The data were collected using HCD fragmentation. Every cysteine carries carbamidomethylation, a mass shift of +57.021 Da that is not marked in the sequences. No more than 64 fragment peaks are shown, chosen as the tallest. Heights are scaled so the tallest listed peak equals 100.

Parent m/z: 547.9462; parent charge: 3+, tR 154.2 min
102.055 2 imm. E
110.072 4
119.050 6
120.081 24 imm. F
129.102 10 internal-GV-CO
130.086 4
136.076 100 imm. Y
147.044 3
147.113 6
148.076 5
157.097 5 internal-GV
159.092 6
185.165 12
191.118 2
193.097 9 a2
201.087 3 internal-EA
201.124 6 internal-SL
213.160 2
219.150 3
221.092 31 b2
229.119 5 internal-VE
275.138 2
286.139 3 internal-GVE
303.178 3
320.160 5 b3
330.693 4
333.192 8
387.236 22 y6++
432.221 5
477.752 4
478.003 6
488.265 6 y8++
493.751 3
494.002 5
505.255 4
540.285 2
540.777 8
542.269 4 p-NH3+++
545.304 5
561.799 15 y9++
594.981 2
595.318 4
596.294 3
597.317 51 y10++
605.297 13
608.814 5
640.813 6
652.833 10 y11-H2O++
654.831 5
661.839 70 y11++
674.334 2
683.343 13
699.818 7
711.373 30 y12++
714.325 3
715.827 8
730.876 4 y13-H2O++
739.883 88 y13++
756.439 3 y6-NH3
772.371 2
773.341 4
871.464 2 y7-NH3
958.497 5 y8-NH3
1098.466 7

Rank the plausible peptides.
YGVEAFSDSLRREL
ID confidence: confident
Also possible: none

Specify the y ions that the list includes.
y6, y8, y9, y10, y11, y12 and y13.